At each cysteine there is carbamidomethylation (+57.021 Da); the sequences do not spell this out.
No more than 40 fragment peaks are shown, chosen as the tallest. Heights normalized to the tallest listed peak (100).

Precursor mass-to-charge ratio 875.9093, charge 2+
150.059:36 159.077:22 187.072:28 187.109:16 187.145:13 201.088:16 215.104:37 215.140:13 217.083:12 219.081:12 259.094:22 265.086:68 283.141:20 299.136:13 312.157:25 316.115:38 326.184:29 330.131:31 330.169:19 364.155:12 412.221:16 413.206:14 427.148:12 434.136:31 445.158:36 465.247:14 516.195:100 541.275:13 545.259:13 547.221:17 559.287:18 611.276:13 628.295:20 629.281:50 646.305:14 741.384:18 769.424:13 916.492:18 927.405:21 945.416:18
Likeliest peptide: DAEEAISQTIDTIVDM
Chance of being right: 99%
Also possible: nothing close
Formula: C72H119N17O31S; Precursor error: +3.5 ppm; Share of listed intensity explained: 69%; Backbone bonds with an ion: 9 of 15; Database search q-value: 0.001; Source protein: Collagen alpha-1(VI) chain (COL6A1, P12109); Location: 223-238; Taxon: Homo sapiens; Peptide ends: one end was not made by the enzyme; Order taken from the database: D1-A2, S7-T9, I10-I13
Annotated peaks: 150.059 = y1; 265.086 = y2; 364.155 = y3; 187.072 = b2; 316.115 = b3; 445.158 = b4; 516.195 = b5; 629.281 = b6; 945.416 = b9; 427.148 = b4-H2O; 611.276 = b6-H2O; 927.405 = b9-H2O; 159.077 = a2; 187.109 = internal VD-CO; 187.145 = internal TI-CO; 201.088 = internal AE; 215.104 = internal VD; 215.140 = internal TI; 217.083 = internal DT; 259.094 = internal EE; 312.157 = internal TID-H2O; 330.131 = internal AEE; 330.169 = internal TID

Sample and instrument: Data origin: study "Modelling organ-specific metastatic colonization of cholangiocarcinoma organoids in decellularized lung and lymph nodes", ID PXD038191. The sample was sourced from Homo sapiens. Sample details: material: decellularized lung tissue. Enzyme used for proteolysis: trypsin. Mass spectrometer: Orbitrap Fusion Lumos. Fragmentation method: HCD.